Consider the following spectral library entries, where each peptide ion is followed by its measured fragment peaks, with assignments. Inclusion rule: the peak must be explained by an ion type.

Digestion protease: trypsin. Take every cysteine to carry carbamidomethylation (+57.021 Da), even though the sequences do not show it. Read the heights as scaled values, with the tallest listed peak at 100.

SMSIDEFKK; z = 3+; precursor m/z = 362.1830
[86.096,100] immonium L/I,[129.102,57] y1-H2O,[84.081,36] immonium K-NH3,[191.085,28] a2
[666.344,23] y5,[104.053,17] immonium M,[120.081,16] immonium F,[147.113,15] y1
[130.086,10] y1-NH3,[88.039,9] immonium D,[84.044,9] immonium E-H2O,[275.207,8] y2
[102.055,7] immonium E,[422.279,6] y3,[219.080,3] b2,[316.150,3] int(SID)
[866.459,2] y7
Match probability: 0.95

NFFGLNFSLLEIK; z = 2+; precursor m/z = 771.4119
[1133.636,100] y10,[409.188,65] b3,[963.540,64] y8,[702.439,58] y6
[120.080,44] immonium F,[1076.642,39] y9,[502.332,25] y4,[1280.700,24] y11
[245.096,24] b2-NH3,[285.155,20] int(GLN),[371.228,20] y3-H2O,[389.235,19] y3
[1040.534,19] b9
Match probability: 0.99